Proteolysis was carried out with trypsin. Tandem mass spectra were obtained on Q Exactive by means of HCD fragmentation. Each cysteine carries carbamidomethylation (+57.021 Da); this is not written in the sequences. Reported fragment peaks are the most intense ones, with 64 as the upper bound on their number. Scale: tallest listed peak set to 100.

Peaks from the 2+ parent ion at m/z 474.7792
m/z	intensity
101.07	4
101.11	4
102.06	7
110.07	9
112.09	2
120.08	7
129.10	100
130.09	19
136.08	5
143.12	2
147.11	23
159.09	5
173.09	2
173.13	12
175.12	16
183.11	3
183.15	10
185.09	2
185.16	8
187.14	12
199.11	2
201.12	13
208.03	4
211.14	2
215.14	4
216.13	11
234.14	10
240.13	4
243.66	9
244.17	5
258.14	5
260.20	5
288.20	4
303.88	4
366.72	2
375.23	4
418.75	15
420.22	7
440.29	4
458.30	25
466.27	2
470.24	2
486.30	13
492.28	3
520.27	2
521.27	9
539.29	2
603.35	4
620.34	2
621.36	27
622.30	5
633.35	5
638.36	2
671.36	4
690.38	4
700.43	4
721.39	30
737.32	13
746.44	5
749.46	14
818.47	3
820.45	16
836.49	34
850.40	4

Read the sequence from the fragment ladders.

For precursor m/z 474.7792 and charge 2+: neutral mass 947.544 Da.

For the y series, read from the C-terminus and start from water plus a proton (19.018):
y1 147.11: +128.09 = K
y2 234.14: +87.03 = S
y3 420.22: +186.08 = W
y4 521.27: +101.05 = T
y5 620.34: +99.07 = V
y6 721.39: +101.05 = T
y7 820.45: +99.06 = V
From the final y ion to the whole peptide (MH+): 128.10 = K

KVTVTWSK is the matched peptide, and its calculated mass is 947.544 Da.

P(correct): 99%
Annotation: y1 = 147.11; y2 = 234.14; y3 = 420.22; y4 = 521.27; y5 = 620.34; y6 = 721.39; y7 = 820.45; y1-H2O = 129.10; y1-NH3 = 130.09; y2-H2O = 216.13; b2-NH3 = 211.14; a1 = 101.11; prec-NH3(2+) = 466.27; imm W = 159.09